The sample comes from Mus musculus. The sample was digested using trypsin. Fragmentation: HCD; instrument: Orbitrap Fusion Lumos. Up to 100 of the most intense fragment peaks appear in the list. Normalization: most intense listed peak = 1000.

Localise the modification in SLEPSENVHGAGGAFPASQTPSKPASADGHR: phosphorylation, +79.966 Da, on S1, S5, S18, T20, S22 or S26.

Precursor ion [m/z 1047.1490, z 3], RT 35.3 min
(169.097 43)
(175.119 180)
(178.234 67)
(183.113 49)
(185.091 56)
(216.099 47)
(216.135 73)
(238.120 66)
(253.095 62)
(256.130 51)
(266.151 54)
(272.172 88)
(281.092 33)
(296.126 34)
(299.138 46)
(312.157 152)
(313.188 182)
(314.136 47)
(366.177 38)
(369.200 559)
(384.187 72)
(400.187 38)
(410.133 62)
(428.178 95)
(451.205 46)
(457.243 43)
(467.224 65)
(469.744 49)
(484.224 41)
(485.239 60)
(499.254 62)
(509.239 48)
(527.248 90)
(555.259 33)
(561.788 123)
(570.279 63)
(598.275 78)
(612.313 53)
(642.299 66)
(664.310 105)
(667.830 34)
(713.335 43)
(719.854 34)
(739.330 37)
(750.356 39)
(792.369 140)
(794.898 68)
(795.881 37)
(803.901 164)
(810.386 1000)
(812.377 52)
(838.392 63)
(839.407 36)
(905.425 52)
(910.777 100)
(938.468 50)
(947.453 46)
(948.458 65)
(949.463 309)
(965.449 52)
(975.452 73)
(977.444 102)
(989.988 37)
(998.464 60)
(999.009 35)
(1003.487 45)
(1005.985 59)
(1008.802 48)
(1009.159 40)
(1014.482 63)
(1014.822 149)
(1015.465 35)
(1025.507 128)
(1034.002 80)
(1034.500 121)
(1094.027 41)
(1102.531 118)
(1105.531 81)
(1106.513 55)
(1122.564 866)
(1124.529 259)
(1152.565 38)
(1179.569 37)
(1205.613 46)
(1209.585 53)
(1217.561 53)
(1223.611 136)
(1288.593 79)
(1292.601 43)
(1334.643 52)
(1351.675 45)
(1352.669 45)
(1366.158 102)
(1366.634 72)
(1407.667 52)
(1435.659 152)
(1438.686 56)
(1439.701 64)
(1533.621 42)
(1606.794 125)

The peptide is S[+79.9663]LEPSENVHGAGGAFPASQTPSKPASADGHR, with the modification on S1. Modification at S1 explains b2 at 281.092 and b3 at 410.133; modification at S5 does not. The site that agrees with y16++ at 803.901, y23++ at 1102.531 and y16 at 1606.794 is S1 and not S18. The signal assigned to y16++ at 803.901, y12 at 1223.611 and y16 at 1606.794 is compatible with S1 and not with T20.

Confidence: 0.98
Assignments:
175.119	y1
369.200	y3
484.224	y4
555.259	y5
642.299	y6
713.335	y7
810.386	y8
938.468	y9
469.744	y9++
1025.507	y10
1122.564	y11
561.788	y11++
1223.611	y12
612.313	y12++
1351.675	y13
1438.686	y14
719.854	y14++
1606.794	y16
803.901	y16++
1034.002	y22++
1102.531	y23++
910.777	y28+++
281.092	b2
410.133	b3
1533.621	b15
792.369	y8-H2O
1105.531	y11-NH3
1205.613	y12-H2O
1334.643	y13-NH3
667.830	y13-NH3++
794.898	y16-H2O++
1094.027	y23-NH3++
183.113	b2-H3PO4
312.157	b3-H3PO4
739.330	b7-H3PO4
838.392	b8-H3PO4
975.452	b9-H3PO4
1217.561	b13-H3PO4
1288.593	b14-H3PO4
1435.659	b15-H3PO4
253.095	a2
1014.482	precursor-H3PO4+++
169.097	int PA
185.091	int PS
216.099	int SQ
216.135	int SK
238.120	int PAS-H2O
256.130	int PAS
296.126	int EPS-H2O
313.188	int PSK
314.136	int EPS
384.187	int PASQ
428.178	int PSEN
527.248	int PSENV
664.310	int PSENVH
1014.822	precursor-H3PO4+++ 13C
1034.500	y22++ 13C
1352.669	y13 13C
1439.701	y14 13C